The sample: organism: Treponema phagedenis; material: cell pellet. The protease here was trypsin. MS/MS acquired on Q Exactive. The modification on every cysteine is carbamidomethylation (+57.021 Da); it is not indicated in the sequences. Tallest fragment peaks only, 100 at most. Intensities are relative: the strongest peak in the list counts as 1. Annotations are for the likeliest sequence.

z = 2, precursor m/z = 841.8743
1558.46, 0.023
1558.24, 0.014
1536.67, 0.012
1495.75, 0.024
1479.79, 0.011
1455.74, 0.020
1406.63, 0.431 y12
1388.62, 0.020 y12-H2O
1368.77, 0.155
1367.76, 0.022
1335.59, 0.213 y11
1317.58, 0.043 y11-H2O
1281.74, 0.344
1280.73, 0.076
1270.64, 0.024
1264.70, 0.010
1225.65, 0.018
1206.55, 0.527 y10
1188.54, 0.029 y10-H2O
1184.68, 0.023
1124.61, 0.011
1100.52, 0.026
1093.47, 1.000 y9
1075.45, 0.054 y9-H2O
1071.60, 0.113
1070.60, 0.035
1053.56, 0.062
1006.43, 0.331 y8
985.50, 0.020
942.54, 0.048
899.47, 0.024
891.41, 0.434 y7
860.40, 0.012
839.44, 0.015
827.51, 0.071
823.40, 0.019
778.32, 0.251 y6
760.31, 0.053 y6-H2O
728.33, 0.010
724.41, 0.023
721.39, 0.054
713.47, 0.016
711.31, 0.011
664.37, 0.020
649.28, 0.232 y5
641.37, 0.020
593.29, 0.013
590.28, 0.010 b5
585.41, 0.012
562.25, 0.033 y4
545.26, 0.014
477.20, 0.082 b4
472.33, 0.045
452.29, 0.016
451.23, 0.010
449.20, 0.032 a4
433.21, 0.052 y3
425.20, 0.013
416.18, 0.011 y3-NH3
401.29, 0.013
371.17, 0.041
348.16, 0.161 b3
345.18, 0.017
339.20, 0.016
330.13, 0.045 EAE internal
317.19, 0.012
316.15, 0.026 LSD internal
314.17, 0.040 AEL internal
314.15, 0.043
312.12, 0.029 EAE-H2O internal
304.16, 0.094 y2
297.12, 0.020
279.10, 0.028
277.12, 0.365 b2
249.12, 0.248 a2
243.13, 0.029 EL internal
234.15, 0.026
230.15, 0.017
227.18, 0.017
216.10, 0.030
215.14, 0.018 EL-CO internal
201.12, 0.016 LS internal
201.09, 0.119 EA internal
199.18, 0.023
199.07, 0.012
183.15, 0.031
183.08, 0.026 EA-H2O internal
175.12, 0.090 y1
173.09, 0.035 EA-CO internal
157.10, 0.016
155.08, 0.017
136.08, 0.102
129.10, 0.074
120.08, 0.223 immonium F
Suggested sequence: FEAELSDIESEEER, probability 0.85 / FEAELSDLESEEER, probability 0.10
Molecular formula: C70H107N17O31 | Calculated monoisotopic mass: 1681.7319 Da | Explained intensity: 72% | Bonds covered: 12 of 13 | Stretches of unproven order: F1-E2
Apparently also in the isolation window: NAQSPIQDNQIALIR/2 at m/z 840.96, with 314.15 b3, 401.29 y3, 472.33 y4, 585.41 y5, 713.47 y6, 827.51 y7, 942.54 y8, 1070.60 y9, 1280.73 y11, 1367.76 y12